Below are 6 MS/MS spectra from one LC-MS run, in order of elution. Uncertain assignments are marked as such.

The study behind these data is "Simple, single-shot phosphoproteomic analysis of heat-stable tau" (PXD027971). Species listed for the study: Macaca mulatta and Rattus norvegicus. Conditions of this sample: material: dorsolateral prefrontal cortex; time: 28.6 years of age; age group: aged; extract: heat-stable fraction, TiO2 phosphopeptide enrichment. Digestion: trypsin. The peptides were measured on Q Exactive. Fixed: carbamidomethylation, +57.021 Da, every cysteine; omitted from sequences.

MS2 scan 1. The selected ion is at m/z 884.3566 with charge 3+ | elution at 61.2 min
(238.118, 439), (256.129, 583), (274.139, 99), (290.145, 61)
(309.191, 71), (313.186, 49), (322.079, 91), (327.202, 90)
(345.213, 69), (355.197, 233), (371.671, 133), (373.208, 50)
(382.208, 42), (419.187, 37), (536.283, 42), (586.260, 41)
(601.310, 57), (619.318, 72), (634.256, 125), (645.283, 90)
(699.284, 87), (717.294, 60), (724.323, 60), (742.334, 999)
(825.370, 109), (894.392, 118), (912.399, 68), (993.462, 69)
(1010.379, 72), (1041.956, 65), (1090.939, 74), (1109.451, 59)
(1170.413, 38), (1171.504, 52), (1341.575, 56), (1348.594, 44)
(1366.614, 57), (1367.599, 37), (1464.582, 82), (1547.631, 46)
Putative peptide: ATTVPGS(ph)PSKT(ph)PEEVST(ph)PPEEDR, tentative, 50% or ATTVPGS(ph)PS(ph)KTPEEVST(ph)PPEEDR, speculative, 15% or ATTVPGSPS(ph)KT(ph)PEEVST(ph)PPEEDR, speculative, 10% or ATTVPGS(ph)PSKT(ph)PEEVS(ph)TPPEEDR, speculative, 10%
The doubt is over which residue is modified.
Precursor neutral mass: 2650.048 Da
Peak assignments (first sequence): {"256.129": "b3-H2O", "274.139": "b3", "290.145": "y2", "313.186": "internal PSK", "322.079": "internal PGS(ph)", "345.213": "a4", "355.197": "b4-H2O", "371.671": "y6(2+)", "373.208": "b4", "419.187": "y3", "634.256": "b12-NH3(2+)", "645.283": "y5", "724.323": "y6-H2O", "742.334": "y6", "825.370": "y7-H3PO4", "912.399": "y8-H3PO4", "1010.379": "y8", "1090.939": "y19-H3PO4(2+)", "1109.451": "y9", "1366.614": "y12-H3PO4", "1464.582": "y12", "1547.631": "y13-H3PO4"}

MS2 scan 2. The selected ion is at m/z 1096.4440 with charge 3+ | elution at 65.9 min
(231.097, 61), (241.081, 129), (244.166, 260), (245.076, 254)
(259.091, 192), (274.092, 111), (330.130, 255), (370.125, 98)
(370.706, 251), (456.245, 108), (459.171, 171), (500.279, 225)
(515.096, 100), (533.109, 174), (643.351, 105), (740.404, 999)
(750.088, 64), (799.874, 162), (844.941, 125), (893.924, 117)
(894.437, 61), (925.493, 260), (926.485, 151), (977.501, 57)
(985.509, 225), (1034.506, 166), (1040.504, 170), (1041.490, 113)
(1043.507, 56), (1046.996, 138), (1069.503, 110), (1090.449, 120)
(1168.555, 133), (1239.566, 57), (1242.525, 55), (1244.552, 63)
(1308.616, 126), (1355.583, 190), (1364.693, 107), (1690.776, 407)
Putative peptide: DVDESS(ph)PQDS(ph)PPSRVS(ph)PVQDGQPPQTAAR, fair, 65% or DVDES(ph)SPQDS(ph)PPSRVS(ph)PVQDGQPPQTAAR, speculative, 10% or DVDESS(ph)PQDS(ph)PPS(ph)RVSPVQDGQPPQTAAR, speculative, 5% or DVDES(ph)S(ph)PQDSPPSRVS(ph)PVQDGQPPQTAAR, speculative, 5%
The doubt is over which residue is modified.
Precursor neutral mass: 3286.310 Da
Peak assignments (first sequence): {"245.076": "internal DE", "330.130": "b3", "370.706": "y7(2+)", "459.171": "b4", "643.351": "y6", "740.404": "y7", "844.941": "y16-H3PO4(2+)", "893.924": "y16(2+)", "925.493": "y9", "985.509": "y19-H3PO4(2+)", "1034.506": "y19(2+)", "1040.504": "y10", "1090.449": "precursor-H2O(3+)", "1168.555": "y11", "1239.566": "y22(2+)", "1364.693": "y13"}

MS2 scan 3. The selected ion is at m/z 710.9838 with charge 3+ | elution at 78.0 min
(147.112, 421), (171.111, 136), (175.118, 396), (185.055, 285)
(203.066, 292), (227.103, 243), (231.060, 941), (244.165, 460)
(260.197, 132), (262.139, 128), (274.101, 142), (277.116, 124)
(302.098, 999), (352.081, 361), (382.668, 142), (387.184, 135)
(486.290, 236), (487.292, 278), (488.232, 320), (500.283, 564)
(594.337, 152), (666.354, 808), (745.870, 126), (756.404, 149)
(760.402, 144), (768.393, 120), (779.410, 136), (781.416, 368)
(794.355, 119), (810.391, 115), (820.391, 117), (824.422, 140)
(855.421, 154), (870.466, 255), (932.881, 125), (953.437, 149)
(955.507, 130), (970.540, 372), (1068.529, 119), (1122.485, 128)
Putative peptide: DDALELQSHAQSAPS(ph)PVER picked at isotope +1, fair, 70% or DDALELQSHAQ(deam)S(ph)APSPVER, speculative, 5%
Precursor neutral mass: 2129.930 Da (M+1 peak)
Peak assignments (first sequence): {"175.118": "y1", "203.066": "a2", "231.060": "b2", "274.101": "a3", "302.098": "b3", "382.668": "y6(2+)", "500.283": "y4", "666.354": "y6-H3PO4", "824.422": "y8-H3PO4"}

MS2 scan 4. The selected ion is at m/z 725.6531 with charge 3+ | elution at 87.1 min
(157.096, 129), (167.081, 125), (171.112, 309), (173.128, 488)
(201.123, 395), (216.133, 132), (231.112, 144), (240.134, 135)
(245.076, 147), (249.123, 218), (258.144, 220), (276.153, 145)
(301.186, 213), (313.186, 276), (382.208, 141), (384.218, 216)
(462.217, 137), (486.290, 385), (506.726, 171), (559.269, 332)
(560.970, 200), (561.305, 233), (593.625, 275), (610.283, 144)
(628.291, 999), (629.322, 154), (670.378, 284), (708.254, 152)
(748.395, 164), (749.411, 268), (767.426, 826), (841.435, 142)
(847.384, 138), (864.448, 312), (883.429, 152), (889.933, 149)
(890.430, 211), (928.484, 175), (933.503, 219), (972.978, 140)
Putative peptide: LSPSKS(ph)PSLS(ph)PS(ph)PPSPLEK, tentative, 45% or LSPSKSPS(ph)LS(ph)PS(ph)PPSPLEK, speculative, 10% or LSPS(ph)KSPSLS(ph)PS(ph)PPSPLEK, speculative, 10% or LSPSKS(ph)PS(ph)LSPS(ph)PPSPLEK, speculative, 5%
The doubt is over which residue is modified.
Precursor neutral mass: 2173.937 Da
Peak assignments (first sequence): {"173.128": "a2", "201.123": "b2", "258.144": "y2-H2O", "276.153": "y2", "313.186": "internal PSK", "384.218": "y7(2+)", "486.290": "y4", "670.378": "y6", "749.411": "y7-H2O", "767.426": "y7", "933.503": "y9-H3PO4"}

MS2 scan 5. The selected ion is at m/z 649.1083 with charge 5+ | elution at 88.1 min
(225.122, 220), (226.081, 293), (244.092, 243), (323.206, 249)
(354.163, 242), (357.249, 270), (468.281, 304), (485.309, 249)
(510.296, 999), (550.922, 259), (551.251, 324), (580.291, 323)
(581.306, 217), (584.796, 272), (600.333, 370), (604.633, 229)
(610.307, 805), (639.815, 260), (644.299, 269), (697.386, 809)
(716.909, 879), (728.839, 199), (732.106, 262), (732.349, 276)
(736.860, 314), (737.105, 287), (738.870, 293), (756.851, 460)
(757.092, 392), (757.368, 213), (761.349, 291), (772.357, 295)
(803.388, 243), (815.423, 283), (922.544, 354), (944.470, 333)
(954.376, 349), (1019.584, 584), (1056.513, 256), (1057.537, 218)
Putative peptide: none found
Precursor neutral mass: 3240.505 Da

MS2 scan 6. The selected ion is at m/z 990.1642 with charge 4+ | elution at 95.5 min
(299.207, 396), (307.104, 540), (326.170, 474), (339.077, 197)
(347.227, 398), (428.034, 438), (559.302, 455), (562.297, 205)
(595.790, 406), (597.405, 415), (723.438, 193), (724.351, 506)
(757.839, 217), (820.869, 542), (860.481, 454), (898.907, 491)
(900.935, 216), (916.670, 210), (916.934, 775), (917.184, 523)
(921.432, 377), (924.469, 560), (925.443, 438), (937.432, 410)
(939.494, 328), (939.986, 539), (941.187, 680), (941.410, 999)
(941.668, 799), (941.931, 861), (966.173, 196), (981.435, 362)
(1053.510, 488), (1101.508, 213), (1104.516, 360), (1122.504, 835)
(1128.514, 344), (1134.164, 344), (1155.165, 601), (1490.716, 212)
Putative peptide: VAKPDLVHQEAVDKEES(ph)YES(ph)S(ph)GEHESLTM(ox)ESLK, speculative, 35% or VAKPDLVHQEAVDKEES(ph)Y(ph)ES(ph)SGEHESLTM(ox)ESLK, speculative, 15% or VAKPDLVHQEAVDKEES(ph)Y(ph)ESS(ph)GEHESLTM(ox)ESLK, speculative, 15% or VAKPDLVHQEAVDKEESY(ph)ES(ph)S(ph)GEHESLTM(ox)ESLK, speculative, 15%
The doubt is over which residue is modified.
Precursor neutral mass: 3956.628 Da
Peak assignments (first sequence): {"299.207": "b3", "347.227": "y3", "559.302": "b10(2+)", "595.790": "y10(2+)", "723.438": "b7", "724.351": "y6", "924.469": "y8", "1053.510": "y9"}